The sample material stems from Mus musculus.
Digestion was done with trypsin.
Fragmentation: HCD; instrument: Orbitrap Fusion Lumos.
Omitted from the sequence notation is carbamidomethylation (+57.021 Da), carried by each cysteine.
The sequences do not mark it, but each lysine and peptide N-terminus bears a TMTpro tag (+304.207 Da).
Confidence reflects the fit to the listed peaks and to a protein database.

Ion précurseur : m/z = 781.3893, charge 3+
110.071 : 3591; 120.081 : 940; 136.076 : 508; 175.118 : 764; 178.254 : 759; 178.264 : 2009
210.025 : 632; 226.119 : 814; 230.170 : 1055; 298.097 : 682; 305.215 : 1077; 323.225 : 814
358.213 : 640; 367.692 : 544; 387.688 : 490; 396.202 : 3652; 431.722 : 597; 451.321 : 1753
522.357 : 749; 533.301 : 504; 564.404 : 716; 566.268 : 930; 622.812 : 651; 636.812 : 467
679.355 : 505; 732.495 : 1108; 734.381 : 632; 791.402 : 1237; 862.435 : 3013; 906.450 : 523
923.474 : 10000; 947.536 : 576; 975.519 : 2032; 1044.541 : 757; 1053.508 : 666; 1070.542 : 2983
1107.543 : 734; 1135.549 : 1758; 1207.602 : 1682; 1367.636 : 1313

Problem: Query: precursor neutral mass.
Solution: With 1.00728 as the proton mass, (m/z − 1.00728) × 3 = 2341.146 Da.

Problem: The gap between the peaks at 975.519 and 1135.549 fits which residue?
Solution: Taking the difference yields 160.030, in agreement with cysteine (C) with carbamidomethylation, residue mass 160.031.

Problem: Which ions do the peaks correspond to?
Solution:
imm. H: 110.071
imm. F: 120.081
imm. Y: 136.076
y1: 175.118
internal CH: 298.097
intact tag: 305.215
internal PFL: 358.213
b3: 533.301
y4: 566.268
b10^2+: 636.812
y5: 679.355
b5: 734.381
b6: 791.402
b7: 862.435
y7-17: 906.450
y7: 923.474
b8: 975.519
y8-17: 1053.508
y8: 1070.542
b9: 1135.549
y9: 1207.602
y10: 1367.636

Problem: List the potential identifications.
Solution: GGNSNGALCHFPFLYNNR, almost certain, 99%

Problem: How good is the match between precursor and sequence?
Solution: Theory gives m/z 781.3855; the error is then +4.9 ppm.

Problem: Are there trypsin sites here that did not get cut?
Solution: None were missed.